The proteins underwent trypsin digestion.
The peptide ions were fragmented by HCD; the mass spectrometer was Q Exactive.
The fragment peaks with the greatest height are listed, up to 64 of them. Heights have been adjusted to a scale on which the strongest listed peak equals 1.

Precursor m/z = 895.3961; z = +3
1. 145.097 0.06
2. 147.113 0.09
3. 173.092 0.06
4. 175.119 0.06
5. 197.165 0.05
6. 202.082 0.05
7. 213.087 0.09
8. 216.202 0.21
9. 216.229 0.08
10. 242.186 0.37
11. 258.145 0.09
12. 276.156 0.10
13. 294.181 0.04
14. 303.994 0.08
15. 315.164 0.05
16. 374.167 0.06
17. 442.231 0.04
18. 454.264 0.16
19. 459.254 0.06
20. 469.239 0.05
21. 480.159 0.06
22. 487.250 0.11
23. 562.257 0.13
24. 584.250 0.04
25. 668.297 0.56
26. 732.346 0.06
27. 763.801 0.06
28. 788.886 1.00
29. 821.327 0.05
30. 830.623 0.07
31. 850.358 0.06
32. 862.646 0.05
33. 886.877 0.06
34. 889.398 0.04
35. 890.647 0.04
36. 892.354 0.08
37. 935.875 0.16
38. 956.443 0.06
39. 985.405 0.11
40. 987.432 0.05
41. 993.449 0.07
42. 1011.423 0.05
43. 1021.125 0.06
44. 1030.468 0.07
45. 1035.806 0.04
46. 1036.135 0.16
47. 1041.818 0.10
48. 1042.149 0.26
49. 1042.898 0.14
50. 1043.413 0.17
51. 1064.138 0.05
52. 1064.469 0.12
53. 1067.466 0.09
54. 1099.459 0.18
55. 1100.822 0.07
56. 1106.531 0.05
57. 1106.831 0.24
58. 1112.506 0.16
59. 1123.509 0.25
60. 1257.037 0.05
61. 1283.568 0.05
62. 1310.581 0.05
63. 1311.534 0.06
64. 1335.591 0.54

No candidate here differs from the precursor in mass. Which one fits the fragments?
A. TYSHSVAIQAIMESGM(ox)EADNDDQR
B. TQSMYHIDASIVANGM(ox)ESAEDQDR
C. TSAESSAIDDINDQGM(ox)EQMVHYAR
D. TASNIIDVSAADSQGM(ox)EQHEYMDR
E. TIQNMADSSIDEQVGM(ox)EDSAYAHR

The answer is D, TASNIIDVSAADSQGM(ox)EQHEYMDR. Matched b and y ion counts: 1 for A, 1 for B, 1 for C, 11 for D and 1 for E.

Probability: 0.90
Annotation:
- a2, 145.097
- b2, 173.092
- y1, 175.119
- internal VSA, 258.145
- internal SNI, 315.164
- b4, 374.167
- a5, 459.254
- b5-H2O, 469.239
- b5, 487.250
- y4, 584.250
- y12^2+, 763.801
- y6, 850.358
- y15^2+, 892.354
- y16^2+, 935.875
- y17^2+, 985.405
- y19-CH4SO^2+, 1067.466
- y19^2+, 1099.459